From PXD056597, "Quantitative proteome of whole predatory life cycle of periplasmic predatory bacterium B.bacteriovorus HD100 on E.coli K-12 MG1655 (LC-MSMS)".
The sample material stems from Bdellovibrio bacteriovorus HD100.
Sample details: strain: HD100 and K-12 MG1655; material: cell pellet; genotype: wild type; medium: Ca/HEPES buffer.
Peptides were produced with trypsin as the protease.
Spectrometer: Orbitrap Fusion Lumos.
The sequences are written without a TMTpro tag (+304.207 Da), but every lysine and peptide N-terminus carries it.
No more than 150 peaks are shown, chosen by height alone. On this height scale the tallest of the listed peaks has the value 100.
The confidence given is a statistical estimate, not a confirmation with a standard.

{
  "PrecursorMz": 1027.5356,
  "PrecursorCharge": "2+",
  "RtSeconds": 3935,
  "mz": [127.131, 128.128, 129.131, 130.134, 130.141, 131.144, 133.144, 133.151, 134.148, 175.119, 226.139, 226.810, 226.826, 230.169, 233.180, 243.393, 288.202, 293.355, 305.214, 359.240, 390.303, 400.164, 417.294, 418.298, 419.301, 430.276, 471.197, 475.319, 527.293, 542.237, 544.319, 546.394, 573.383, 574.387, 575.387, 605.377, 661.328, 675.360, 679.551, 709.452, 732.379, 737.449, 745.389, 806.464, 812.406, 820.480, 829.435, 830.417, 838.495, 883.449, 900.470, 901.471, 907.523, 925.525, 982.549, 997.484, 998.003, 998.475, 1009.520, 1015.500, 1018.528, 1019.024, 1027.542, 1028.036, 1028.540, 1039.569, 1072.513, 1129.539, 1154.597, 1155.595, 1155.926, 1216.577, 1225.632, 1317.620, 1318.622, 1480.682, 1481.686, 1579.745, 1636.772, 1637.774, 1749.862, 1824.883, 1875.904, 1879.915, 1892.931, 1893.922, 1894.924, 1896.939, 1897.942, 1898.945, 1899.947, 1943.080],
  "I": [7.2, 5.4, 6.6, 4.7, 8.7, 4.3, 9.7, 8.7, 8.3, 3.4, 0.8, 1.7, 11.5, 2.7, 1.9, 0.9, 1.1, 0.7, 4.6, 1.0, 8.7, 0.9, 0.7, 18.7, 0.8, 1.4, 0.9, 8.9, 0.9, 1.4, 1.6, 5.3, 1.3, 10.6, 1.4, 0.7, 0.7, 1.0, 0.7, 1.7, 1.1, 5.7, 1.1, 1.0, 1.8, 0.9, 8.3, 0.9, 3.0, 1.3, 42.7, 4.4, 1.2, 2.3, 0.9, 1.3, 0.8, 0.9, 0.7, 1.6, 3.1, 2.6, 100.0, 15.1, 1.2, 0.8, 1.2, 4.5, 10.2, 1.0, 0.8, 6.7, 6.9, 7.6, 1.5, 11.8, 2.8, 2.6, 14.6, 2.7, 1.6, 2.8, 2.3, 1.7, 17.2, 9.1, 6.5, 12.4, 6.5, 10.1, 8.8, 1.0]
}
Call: IGVYTSGGDAPGMNAAIR
Chance of being right: 99%
Formula: C82[13C]7H145N23[15N]2O28S | Theoretical neutral mass: 2053.0587 Da | Share of listed intensity explained: 57% | Organism: Bdellovibrio bacteriovorus | Precursor neutral mass: 2053.057 Da
Fragment matches:
tag reporter: 127.131
tag reporter: 128.128
tag reporter: 129.131
tag reporter: 130.134
tag reporter: 130.141
tag reporter: 131.144
tag reporter: 133.144
tag reporter: 133.151
tag reporter: 134.148
y1: 175.119
y2: 288.202
whole tag: 305.214
y3: 359.240
a1: 390.303
int PGMN: 400.164
b1: 418.298
b1 M+1: 419.301
y4: 430.276
b2: 475.319
y5-NH3: 527.293
int PGMNAA: 542.237
y5: 544.319
a3: 546.394
b3: 574.387
b3 M+1: 575.387
y6: 675.360
a4: 709.452
y7: 732.379
b4: 737.449
y8-NH3: 812.406
b5-H2O: 820.480
y8: 829.435
b5: 838.495
y9-NH3: 883.449
y9: 900.470
y9 M+1: 901.471
b6-H2O: 907.523
b6: 925.525
b7: 982.549
y10-H2O: 997.484
y10-NH3: 998.475
y10: 1015.500
precursor-H2O++: 1018.528
precursor-H2O++ M+1: 1019.024
b8: 1039.569
y11: 1072.513
y12: 1129.539
b9: 1154.597
b9 M+1: 1155.595
y13: 1216.577
b10: 1225.632
y14: 1317.620
y14 M+1: 1318.622
y15: 1480.682
y15 M+1: 1481.686
y16: 1579.745
y17: 1636.772
y17 M+1: 1637.774